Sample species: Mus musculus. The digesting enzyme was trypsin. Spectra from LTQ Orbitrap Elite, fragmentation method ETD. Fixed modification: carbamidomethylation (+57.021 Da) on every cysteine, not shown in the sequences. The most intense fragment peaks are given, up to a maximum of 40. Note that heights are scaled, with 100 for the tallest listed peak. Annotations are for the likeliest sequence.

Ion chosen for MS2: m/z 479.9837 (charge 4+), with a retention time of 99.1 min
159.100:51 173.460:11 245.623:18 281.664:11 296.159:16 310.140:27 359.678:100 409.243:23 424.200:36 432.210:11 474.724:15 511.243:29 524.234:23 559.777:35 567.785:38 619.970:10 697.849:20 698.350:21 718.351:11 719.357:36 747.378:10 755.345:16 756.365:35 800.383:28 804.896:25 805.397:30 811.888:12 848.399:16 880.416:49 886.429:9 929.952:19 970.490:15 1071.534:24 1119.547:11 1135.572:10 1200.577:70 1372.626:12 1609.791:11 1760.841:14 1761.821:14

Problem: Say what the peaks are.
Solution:
159.10	z1+
296.16	z2+
310.14	c2+
359.68	z6++
409.24	z3+
424.20	z7++
474.72	z8++
524.23	c4+
559.78	z10++
697.85	z12++
698.35	z12++ isotope
718.35	z6+
719.36	z6+H+
747.38	z13++
755.35	c13++
800.38	c6+
804.90	z14++
805.40	z14++ isotope
811.89	c14++
848.40	z7+H+
880.42	c15++
886.43	z15++
970.49	c8+
1071.53	c9+
1119.55	z10+H+
1200.58	c10+
1372.63	c12+
1609.79	z14+H+

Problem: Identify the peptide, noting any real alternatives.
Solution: EYDVLYLGTEDGHLHR
Probability correct: 0.99

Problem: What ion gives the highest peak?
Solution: At m/z 359.678: z6++, corresponding to the last 6 residues (DGHLHR), charge 2+.

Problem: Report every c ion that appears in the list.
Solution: c2, c4, c6, c8, c9, c10, c12, c13, c14 and c15.